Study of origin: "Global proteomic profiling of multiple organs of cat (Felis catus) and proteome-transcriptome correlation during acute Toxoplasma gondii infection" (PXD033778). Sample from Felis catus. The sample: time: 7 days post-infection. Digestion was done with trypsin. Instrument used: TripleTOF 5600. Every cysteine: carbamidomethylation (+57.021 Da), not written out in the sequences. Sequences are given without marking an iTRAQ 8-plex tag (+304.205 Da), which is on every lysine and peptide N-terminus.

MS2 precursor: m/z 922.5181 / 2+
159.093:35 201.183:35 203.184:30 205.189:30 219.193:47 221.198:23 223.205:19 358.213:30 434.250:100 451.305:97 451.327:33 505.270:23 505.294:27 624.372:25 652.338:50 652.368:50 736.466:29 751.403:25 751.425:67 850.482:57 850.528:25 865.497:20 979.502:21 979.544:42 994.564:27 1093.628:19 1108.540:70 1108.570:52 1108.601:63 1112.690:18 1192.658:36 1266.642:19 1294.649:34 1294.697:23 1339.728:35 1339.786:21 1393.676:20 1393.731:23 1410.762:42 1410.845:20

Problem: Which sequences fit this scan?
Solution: EAFVVEEWVK [confident, 99%]

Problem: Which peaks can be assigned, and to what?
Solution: y1 (451.33) | y3 (736.47) | y4 (865.50) | y5 (994.56) | y6 (1093.63) | b1 (434.25) | b2 (505.29) | b3 (652.37) | b4 (751.43) | b5 (850.48) | b6 (979.54) | b7 (1108.57) | b8 (1294.65) | b9 (1393.73) | a3 (624.37) | imm W (159.09)

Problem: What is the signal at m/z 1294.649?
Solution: m/z 1294.649 is labelled b8, which refers to the first 8 residues (EAFVVEEW), charge 1+.